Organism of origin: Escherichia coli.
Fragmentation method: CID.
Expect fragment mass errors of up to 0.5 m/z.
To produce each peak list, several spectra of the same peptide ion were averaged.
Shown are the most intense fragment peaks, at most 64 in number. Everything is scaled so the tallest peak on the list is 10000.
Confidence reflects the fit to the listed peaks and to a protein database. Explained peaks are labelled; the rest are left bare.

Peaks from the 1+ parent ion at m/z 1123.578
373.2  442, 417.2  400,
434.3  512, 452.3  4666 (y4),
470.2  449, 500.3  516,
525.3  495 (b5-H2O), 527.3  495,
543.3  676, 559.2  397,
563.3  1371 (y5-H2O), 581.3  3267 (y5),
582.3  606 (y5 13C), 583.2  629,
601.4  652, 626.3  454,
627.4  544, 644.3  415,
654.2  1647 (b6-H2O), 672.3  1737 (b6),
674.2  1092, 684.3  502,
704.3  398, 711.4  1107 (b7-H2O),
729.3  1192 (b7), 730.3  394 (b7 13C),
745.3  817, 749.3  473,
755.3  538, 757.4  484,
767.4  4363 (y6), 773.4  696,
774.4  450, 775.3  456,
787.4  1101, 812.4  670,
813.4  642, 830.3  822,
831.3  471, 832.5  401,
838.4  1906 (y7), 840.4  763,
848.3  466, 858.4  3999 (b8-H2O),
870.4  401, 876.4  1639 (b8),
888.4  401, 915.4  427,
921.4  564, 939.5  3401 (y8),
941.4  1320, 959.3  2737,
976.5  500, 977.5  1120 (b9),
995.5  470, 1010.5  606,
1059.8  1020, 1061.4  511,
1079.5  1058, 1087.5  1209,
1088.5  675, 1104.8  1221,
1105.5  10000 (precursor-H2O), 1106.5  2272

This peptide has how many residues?
10 amino acid residues.

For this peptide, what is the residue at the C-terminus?
K = lysine.

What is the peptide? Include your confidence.
LATAWEGFTK
Confidence in the match: very high
Competing matches: none

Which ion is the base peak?
m/z 1105.5 is due to precursor-H2O, that is, the whole peptide after loss of water.